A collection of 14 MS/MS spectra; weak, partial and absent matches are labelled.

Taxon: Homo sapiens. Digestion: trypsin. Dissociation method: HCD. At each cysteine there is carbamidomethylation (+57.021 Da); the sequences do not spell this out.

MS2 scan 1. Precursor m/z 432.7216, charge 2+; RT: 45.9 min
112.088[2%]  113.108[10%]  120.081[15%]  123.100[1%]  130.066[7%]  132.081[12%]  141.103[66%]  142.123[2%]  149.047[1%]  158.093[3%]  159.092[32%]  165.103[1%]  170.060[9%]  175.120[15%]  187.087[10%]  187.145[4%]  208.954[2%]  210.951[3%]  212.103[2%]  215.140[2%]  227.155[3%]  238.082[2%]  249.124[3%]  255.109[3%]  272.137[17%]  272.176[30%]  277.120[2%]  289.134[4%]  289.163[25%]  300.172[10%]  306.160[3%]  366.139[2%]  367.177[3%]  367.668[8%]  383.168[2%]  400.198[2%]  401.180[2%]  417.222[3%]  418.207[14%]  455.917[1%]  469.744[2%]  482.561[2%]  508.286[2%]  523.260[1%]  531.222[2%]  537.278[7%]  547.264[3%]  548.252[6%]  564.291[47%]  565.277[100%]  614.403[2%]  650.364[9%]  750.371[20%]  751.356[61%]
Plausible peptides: {"IWFQ(deam)NR": "98%"}
Peak annotations:
- immonium R-NH3, 112.088
- immonium F, 120.081
- y1-NH3, 158.093
- immonium W, 159.092
- y1, 175.120
- internal FQ(deam)-CO, 249.124
- y2-NH3, 272.137
- a2, 272.176
- internal FQ(deam), 277.120
- y2, 289.163
- b2, 300.172
- y5-NH3(2+), 367.668
- y3-H2O, 400.198
- y3-NH3, 401.180
- y3, 418.207
- y4-H2O, 547.264
- y4-NH3, 548.252
- y4, 565.277
- y5, 751.356

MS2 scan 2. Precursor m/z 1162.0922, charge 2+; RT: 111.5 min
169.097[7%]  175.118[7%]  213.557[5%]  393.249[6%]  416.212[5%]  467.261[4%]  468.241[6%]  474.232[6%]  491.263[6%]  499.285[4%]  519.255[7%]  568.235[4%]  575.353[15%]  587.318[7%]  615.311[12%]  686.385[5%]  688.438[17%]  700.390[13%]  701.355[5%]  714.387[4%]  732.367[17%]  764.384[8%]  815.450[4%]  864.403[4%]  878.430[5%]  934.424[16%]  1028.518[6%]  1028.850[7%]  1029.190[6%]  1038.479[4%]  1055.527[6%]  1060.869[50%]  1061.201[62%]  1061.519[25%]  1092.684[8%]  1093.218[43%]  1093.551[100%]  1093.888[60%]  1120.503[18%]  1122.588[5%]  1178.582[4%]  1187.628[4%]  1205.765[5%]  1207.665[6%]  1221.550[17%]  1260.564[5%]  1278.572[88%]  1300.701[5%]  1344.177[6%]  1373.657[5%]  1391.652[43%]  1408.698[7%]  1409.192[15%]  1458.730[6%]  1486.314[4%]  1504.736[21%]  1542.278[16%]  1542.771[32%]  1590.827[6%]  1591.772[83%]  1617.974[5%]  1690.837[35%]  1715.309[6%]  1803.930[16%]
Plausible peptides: {"FSGNLLVSLLGTWSDTSSGGPAR at M+1": "90%"}
Protein's organism: Homo sapiens
Peak annotations:
- y1, 175.118
- a5, 491.263
- b5, 519.255
- b6-NH3, 615.311
- b7-NH3, 714.387
- y8, 732.367
- y10, 934.424
- y11, 1120.503
- y12, 1221.550
- y13-H2O, 1260.564
- y13, 1278.572
- y14-H2O, 1373.657
- y14, 1391.652
- y15, 1504.736
- b15, 1590.827
- y16, 1591.772
- y17, 1690.837
- y18, 1803.930

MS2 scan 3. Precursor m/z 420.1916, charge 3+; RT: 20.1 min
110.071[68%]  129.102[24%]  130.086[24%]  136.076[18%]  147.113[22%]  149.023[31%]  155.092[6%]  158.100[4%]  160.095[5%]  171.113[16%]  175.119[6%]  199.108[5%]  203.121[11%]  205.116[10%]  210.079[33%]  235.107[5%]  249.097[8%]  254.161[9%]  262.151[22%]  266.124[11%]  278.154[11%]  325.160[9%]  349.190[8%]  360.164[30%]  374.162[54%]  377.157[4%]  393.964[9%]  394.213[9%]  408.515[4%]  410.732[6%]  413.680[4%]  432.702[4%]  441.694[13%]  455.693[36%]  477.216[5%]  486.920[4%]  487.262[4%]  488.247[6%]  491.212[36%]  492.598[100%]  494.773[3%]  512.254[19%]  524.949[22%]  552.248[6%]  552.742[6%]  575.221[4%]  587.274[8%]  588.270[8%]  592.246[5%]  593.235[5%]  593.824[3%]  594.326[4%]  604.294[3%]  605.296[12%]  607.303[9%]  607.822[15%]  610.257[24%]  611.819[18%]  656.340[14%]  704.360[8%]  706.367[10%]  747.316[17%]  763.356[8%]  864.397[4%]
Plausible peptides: {"HQETGGHYAMK": "99%"}
Protein's organism: Homo sapiens
Peak annotations:
- immonium H, 110.071
- y1-H2O, 129.102
- y1-NH3, 130.086
- immonium Y, 136.076
- y1, 147.113
- internal YA, 235.107
- b2-NH3, 249.097
- b2, 266.124
- y2, 278.154
- y5(2+), 325.160
- y3, 349.190
- b7(2+), 374.162
- b3-H2O, 377.157
- y8(2+), 432.702
- b8(2+), 455.693
- b9(2+), 491.212
- y4, 512.254
- y10-H2O(2+), 552.248
- y10-NH3(2+), 552.742
- b6-H2O, 592.246
- b6-NH3, 593.235
- b6, 610.257
- b7, 747.316
- y7, 763.356
- y8, 864.397

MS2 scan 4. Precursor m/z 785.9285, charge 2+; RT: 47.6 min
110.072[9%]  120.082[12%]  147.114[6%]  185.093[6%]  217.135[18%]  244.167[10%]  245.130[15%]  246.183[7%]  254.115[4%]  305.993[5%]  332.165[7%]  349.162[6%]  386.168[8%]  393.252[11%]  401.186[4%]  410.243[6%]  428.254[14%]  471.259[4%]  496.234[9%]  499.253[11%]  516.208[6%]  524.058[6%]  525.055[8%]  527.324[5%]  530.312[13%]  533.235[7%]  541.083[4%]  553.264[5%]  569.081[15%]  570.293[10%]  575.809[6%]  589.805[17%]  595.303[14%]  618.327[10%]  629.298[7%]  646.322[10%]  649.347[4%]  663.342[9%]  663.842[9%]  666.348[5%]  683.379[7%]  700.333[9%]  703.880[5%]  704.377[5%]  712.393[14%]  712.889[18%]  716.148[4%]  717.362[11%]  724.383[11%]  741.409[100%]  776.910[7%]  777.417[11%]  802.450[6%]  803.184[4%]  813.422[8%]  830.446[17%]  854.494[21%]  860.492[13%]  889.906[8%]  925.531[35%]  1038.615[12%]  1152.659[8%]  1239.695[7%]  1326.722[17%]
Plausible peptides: {"FPSSNLAIPNHFVK": "99%"}
Protein's organism: Homo sapiens
Peak annotations:
- immonium H, 110.072
- immonium F, 120.082
- y1, 147.114
- internal PS, 185.093
- a2, 217.135
- b2, 245.130
- y2, 246.183
- b3, 332.165
- internal PNH, 349.162
- internal PSSN, 386.168
- y3, 393.252
- b4-H2O, 401.186
- internal PNHF, 496.234
- internal PSSNL, 499.253
- b5-NH3, 516.208
- y4, 530.312
- b5, 533.235
- internal PSSNLA, 570.293
- b11(2+), 589.805
- internal PNHFV, 595.303
- a6, 618.327
- b6-NH3, 629.298
- b6, 646.322
- b12(2+), 663.342
- b12(2+) M+1, 663.842
- b7-NH3, 700.333
- y13-NH3(2+), 703.880
- y13-NH3(2+) M+1, 704.377
- y13(2+), 712.393
- y13(2+) M+1, 712.889
- b7, 717.362
- y6-NH3, 724.383
- y6, 741.409
- precursor-NH3(2+), 777.417
- a8, 802.450
- b8-NH3, 813.422
- b8, 830.446
- y7, 854.494
- y8, 925.531
- y9, 1038.615
- y10, 1152.659
- y11, 1239.695
- y12, 1326.722

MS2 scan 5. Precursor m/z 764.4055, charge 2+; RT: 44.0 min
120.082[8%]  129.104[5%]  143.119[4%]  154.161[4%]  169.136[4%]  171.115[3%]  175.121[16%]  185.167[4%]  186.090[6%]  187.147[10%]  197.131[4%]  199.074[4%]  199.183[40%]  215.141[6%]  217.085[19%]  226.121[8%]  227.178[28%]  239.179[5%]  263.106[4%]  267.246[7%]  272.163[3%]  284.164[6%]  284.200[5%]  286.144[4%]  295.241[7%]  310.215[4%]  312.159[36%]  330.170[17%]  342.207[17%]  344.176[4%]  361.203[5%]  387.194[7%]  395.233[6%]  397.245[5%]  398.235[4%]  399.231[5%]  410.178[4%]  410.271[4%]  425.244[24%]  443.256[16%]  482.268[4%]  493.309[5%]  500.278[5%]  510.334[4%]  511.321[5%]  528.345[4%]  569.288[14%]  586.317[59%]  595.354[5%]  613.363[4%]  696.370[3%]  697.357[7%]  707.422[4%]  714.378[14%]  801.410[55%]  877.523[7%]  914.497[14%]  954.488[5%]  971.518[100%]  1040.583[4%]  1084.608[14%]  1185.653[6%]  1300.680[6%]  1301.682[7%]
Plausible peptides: {"LLDTIGISQPQWR at M+1": "90%"}
Protein's organism: Homo sapiens
Peak annotations:
- internal IG-CO, 143.119
- internal IG, 171.115
- y1, 175.121
- internal TI-CO, 187.147
- internal TI-H2O, 197.131
- internal DT-H2O, 199.074
- a2, 199.183
- internal TI, 215.141
- internal DT, 217.085
- internal QP, 226.121
- b2, 227.178
- internal TIG, 272.163
- internal IGI, 284.200
- internal LDT-H2O, 312.159
- internal LDT, 330.170
- b3, 342.207
- y2-NH3, 344.176
- y2, 361.203
- internal DTIG, 387.194
- b4-H2O, 425.244
- b4, 443.256
- y4-NH3, 569.288
- y4, 586.317
- b6-H2O, 595.354
- b6, 613.363
- y5-NH3, 697.357
- y5, 714.378
- y6, 801.410
- y7, 914.497
- y8-NH3, 954.488
- y8, 971.518
- y9, 1084.608
- y10, 1185.653
- y11, 1300.680
- y11 M+1, 1301.682

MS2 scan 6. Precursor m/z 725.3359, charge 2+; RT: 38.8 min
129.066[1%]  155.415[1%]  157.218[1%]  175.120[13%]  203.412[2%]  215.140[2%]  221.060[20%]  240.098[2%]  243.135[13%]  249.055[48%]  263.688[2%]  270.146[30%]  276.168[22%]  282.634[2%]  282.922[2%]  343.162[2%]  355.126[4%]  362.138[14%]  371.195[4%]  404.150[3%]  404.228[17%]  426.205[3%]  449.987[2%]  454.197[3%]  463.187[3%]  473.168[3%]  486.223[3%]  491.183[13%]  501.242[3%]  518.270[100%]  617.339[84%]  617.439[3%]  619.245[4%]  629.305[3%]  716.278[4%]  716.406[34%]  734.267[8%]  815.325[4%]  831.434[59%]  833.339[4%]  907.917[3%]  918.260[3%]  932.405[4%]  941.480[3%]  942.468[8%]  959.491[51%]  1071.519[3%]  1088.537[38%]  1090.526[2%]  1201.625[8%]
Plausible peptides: {"SCIEQDVVNQTR at M+1": "75%", "SCIEQ(deam)DVVNQTR": "10%"}
Protein's organism: Homo sapiens
Peak annotations under the best match:
- y1, 175.120
- internal IE-CO, 215.140
- internal IE, 243.135
- y2, 276.168
- internal QDV, 343.162
- internal IEQ, 371.195
- y3, 404.228
- internal IEQD, 486.223
- y4-NH3, 501.242
- y4, 518.270
- y5, 617.339
- y6, 716.406
- b7-NH3, 815.325
- y7, 831.434
- y8-H2O, 941.480
- y8-NH3, 942.468
- y8, 959.491
- y9-NH3, 1071.519
- y9, 1088.537
- y10, 1201.625

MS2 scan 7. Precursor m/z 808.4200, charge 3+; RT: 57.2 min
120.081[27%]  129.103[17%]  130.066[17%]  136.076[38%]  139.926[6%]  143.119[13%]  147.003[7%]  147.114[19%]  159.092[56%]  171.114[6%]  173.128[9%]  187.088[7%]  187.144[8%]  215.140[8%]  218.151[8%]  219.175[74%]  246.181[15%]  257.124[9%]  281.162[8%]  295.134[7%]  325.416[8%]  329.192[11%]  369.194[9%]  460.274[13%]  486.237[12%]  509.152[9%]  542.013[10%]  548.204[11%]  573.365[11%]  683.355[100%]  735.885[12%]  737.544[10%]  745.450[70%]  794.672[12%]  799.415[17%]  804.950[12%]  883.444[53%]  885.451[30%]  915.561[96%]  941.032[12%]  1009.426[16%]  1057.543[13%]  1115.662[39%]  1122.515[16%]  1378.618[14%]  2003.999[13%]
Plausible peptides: {"(pyro)-QSAYDFKADIWSLGITAIELAK": "90%"}
Protein's organism: Homo sapiens
Peak annotations:
- immonium F, 120.081
- y1-H2O, 129.103
- immonium Y, 136.076
- internal LG-CO, 143.119
- y1, 147.114
- immonium W, 159.092
- internal LG, 171.114
- internal IT-CO, 187.144
- internal IT, 215.140
- y2, 218.151
- y4, 460.274
- internal ADIW, 486.237
- b5, 548.204
- y5, 573.365
- y7, 745.450
- y9, 915.561
- b9, 1009.426
- y11, 1115.662
- b10, 1122.515
- b12-NH3, 1378.618

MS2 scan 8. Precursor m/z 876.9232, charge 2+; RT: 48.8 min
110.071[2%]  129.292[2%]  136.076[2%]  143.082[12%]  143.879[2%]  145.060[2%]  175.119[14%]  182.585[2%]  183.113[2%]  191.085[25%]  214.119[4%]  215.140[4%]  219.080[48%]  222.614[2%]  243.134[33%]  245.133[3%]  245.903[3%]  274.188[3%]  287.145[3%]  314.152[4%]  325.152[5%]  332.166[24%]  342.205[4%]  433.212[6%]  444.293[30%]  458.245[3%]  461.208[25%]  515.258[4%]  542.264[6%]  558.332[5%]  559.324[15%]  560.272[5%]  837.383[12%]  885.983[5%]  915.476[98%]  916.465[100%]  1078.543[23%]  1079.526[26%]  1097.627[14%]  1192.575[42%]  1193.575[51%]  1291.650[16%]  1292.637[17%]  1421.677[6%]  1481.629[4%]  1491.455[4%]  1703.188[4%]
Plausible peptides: {"SMLEVNYPMEN(deam)GIVR": "98%"}
Protein's organism: Homo sapiens
Peak annotations:
- immonium Y, 136.076
- y1, 175.119
- a2, 191.085
- internal VN, 214.119
- internal LE-CO, 215.140
- b2, 219.080
- internal LE, 243.134
- internal ML, 245.133
- y2, 274.188
- b3-H2O, 314.152
- b3, 332.166
- internal LEV, 342.205
- a4, 433.212
- y4, 444.293
- b4, 461.208
- b5-H2O, 542.264
- y5, 559.324
- b5, 560.272
- b7, 837.383
- y8, 916.465
- y9, 1079.526
- y10, 1193.575
- y11, 1292.637
- y12, 1421.677

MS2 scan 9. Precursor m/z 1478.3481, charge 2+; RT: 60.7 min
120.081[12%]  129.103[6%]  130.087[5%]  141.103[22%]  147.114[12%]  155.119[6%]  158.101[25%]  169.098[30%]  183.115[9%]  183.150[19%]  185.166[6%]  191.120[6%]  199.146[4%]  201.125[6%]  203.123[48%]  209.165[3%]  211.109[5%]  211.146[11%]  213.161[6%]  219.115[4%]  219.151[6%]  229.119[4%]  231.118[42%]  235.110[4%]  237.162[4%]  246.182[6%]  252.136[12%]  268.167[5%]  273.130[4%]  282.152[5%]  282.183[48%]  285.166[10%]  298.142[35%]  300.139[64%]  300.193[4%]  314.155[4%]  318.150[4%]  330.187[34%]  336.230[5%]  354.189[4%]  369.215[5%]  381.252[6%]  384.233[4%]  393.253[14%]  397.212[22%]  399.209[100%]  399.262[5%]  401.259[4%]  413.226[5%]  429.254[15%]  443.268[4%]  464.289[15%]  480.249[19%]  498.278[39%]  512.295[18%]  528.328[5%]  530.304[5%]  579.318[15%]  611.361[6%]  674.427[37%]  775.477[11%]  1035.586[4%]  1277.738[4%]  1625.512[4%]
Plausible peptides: {"MVVLSVPAEVTVILLDIEGTTTPIAFVK": "90%"}
Protein's organism: Homo sapiens
Peak annotations:
- immonium F, 120.081
- y1-H2O, 129.103
- y1-NH3, 130.087
- y1, 147.114
- a2, 203.123
- b2, 231.118
- y2, 246.182
- internal VPA, 268.167
- internal PIA, 282.183
- internal PAE, 298.142
- internal VLS, 300.193
- b3, 330.187
- y3, 393.253
- internal VPAE, 397.212
- internal VVLS, 399.262
- internal PIAF, 429.254
- b4, 443.268
- y4, 464.289
- b5-H2O, 512.295
- b5, 530.304
- b6-H2O, 611.361
- y6, 674.427
- y7, 775.477

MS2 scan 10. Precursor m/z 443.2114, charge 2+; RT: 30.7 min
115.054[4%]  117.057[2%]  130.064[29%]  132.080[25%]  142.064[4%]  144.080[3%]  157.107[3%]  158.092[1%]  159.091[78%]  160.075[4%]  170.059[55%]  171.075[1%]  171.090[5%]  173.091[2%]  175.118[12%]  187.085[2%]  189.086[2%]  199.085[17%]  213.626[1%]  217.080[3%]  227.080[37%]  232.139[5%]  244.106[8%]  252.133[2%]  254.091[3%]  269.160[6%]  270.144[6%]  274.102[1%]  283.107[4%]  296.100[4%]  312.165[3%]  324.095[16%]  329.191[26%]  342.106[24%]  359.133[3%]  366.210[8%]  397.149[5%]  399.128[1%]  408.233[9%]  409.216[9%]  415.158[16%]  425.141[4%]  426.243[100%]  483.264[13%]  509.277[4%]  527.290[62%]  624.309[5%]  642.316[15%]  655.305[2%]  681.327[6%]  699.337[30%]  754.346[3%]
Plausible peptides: {"WGDTPPGR": "99%"}
Protein's organism: Homo sapiens
Peak annotations:
- y1-H2O, 157.107
- y1-NH3, 158.092
- immonium W, 159.091
- y1, 175.118
- internal DT-CO, 189.086
- y4(2+), 213.626
- internal DT, 217.080
- y2, 232.139
- b2, 244.106
- internal PPG, 252.133
- internal GDT, 274.102
- y3-NH3, 312.165
- y3, 329.191
- b3, 359.133
- y4-H2O, 408.233
- y4-NH3, 409.216
- y4, 426.243
- y5-H2O, 509.277
- y5, 527.290
- y6-H2O, 624.309
- y6, 642.316
- y7-H2O, 681.327
- y7, 699.337

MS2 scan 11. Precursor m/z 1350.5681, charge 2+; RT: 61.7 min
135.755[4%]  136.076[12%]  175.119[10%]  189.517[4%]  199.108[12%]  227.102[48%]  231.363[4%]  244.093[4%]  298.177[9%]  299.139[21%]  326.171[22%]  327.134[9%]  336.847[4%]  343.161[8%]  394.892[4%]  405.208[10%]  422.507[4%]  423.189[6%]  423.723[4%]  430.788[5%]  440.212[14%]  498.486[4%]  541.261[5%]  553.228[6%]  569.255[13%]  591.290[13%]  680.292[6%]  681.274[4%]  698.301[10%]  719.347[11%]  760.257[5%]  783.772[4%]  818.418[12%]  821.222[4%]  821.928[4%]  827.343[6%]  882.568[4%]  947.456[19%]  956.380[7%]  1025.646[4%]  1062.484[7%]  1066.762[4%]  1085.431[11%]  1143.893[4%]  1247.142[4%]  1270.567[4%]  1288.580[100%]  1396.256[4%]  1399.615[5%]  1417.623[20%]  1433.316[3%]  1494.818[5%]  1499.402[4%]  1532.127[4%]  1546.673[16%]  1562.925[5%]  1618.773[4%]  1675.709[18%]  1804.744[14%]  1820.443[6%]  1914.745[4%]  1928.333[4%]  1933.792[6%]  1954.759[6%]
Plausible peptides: {"YYPEVNEEEEEPEDEVQWTER at M+1": "90%"}
Protein's organism: Homo sapiens
Peak annotations:
- immonium Y, 136.076
- y1, 175.119
- internal PE-CO, 199.108
- internal PE, 227.102
- internal NE, 244.093
- a2, 299.139
- internal PEV, 326.171
- b2, 327.134
- internal EVN, 343.161
- y3, 405.208
- internal PEVN, 440.212
- b4, 553.228
- internal PEVNE, 569.255
- y4, 591.290
- internal PEVNEE, 698.301
- y5, 719.347
- y6, 818.418
- y7, 947.456
- y8, 1062.484
- y10-H2O, 1270.567
- y10, 1288.580
- y11-H2O, 1399.615
- y11, 1417.623
- y12, 1546.673
- y13, 1675.709
- y14, 1804.744
- y15, 1933.792

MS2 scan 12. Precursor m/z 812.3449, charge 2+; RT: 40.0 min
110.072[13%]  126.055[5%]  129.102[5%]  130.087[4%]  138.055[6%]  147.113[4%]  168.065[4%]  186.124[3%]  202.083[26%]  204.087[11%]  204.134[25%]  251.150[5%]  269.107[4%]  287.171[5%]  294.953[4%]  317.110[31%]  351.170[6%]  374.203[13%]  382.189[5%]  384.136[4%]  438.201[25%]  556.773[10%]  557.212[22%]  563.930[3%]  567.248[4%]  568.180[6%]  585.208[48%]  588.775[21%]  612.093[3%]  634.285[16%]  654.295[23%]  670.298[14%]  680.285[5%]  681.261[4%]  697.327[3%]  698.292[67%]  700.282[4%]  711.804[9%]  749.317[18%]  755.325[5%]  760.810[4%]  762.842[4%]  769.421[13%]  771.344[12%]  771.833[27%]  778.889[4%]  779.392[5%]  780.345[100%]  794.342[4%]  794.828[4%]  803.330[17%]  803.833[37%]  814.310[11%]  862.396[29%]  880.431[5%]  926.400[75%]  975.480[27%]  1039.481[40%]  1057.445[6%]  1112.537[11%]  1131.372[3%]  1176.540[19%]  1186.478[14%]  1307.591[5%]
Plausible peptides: {"NSDMHLLDMESM(ox)GK": "99%"}
Protein's organism: Homo sapiens
Peak annotations:
- immonium H, 110.072
- y1-H2O, 129.102
- y1-NH3, 130.087
- y1, 147.113
- y2-H2O, 186.124
- b2, 202.083
- y2, 204.134
- internal HL, 251.150
- internal MH, 269.107
- y3-CH4SO, 287.171
- b3, 317.110
- y3, 351.170
- y4-CH4SO, 374.203
- internal MHL, 382.189
- internal DMH, 384.136
- y4, 438.201
- y10-CH4SO(2+), 556.773
- a5, 557.212
- y5, 567.248
- b5-NH3, 568.180
- b5, 585.208
- y10(2+), 588.775
- y6-CH4SO, 634.285
- y11(2+), 654.295
- a6, 670.298
- b6-H2O, 680.285
- b6-NH3, 681.261
- b6, 698.292
- y12(2+), 711.804
- y7-CH4SO, 749.317
- y13(2+), 755.325
- precursor-CH4SO(2+), 780.345
- b7-NH3, 794.342
- precursor-H2O(2+), 803.330
- precursor-NH3(2+), 803.833
- y8-CH4SO, 862.396
- b8, 926.400
- y9-CH4SO, 975.480
- y9, 1039.481
- b9, 1057.445
- y10-CH4SO, 1112.537
- y10, 1176.540
- b10, 1186.478
- y11, 1307.591

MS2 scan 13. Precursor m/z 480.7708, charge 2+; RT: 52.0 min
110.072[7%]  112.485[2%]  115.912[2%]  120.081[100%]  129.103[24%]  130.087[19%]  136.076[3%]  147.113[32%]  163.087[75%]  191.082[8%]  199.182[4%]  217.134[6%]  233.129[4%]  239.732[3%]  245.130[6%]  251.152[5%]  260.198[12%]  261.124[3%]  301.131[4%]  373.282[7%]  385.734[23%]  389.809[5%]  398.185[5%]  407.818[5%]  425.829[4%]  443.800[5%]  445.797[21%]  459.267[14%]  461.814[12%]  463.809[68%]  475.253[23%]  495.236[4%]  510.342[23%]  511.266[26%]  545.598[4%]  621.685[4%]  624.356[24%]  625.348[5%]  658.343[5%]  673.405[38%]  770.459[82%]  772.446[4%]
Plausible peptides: {"(carb)-FPYHLIK": "99%"}
Protein's organism: Homo sapiens
Peak annotations:
- immonium H, 110.072
- immonium F, 120.081
- y1-H2O, 129.103
- y1-NH3, 130.087
- immonium Y, 136.076
- y1, 147.113
- a1, 163.087
- b1, 191.082
- internal PY-CO, 233.129
- internal HL, 251.152
- y2, 260.198
- internal PY, 261.124
- internal YH, 301.131
- y3, 373.282
- y6(2+), 385.734
- internal PYH, 398.185
- y4, 510.342
- internal PYHL, 511.266
- internal PYHLI, 624.356
- y5, 673.405
- y6, 770.459

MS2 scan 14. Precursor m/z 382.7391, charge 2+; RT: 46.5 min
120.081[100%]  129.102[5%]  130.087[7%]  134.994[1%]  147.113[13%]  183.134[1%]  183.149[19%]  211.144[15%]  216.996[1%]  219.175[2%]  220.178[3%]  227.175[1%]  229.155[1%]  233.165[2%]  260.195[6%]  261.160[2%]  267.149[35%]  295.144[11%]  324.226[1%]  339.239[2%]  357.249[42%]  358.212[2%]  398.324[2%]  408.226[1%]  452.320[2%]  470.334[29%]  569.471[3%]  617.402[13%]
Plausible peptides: {"FFLPIK": "70%", "FFLPLK": "25%"}
Peak annotations under the best match:
- immonium F, 120.081
- y1-H2O, 129.102
- y1-NH3, 130.087
- y1, 147.113
- internal LP-CO, 183.149
- internal LP, 211.144
- internal FL-CO, 233.165
- y2, 260.195
- internal FL, 261.160
- a2, 267.149
- b2, 295.144
- internal LPI, 324.226
- y3-H2O, 339.239
- y3, 357.249
- internal FLP, 358.212
- b3, 408.226
- y4-H2O, 452.320
- y4, 470.334
- y5, 617.402